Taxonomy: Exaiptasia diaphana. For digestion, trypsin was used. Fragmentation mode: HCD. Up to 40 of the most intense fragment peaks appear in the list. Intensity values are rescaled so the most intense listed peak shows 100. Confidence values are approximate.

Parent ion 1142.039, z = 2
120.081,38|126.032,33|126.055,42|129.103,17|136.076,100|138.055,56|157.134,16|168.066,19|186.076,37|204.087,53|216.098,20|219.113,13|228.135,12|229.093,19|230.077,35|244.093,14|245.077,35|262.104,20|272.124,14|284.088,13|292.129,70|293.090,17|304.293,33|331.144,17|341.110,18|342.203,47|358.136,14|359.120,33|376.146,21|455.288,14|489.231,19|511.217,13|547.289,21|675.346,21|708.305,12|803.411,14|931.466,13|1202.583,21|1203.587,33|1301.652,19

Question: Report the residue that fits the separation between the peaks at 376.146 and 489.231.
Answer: The gap is 113.085, which matches leucine or isoleucine (L/I), residue mass 113.084.

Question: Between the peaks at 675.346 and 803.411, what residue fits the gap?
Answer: It works out to 128.065, which fits glutamine (Q) (residue mass 128.059).

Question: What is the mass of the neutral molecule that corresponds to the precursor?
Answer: That works out to 2282.063 Da: (m/z − 1.00728) × 2.

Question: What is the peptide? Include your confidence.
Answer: FASQLQQQGVDVYQMAIGGNE
Conf.: near certain
Lower-ranked matches: none close

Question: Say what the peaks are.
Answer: 120.081 -> imm(F); 136.076 -> imm(Y); 219.113 -> b2; 228.135 -> internal-IGG; 229.093 -> internal-GGN; 244.093 -> y2-H2O; 245.077 -> y2-NH3; 262.104 -> y2; 272.124 -> internal-GVD; 331.144 -> internal-QMA; 358.136 -> y4-H2O; 359.120 -> y4-NH3; 376.146 -> y4; 489.231 -> y5; 547.289 -> b5; 675.346 -> b6; 803.411 -> b7; 931.466 -> b8; 1202.583 -> b11; 1301.652 -> b12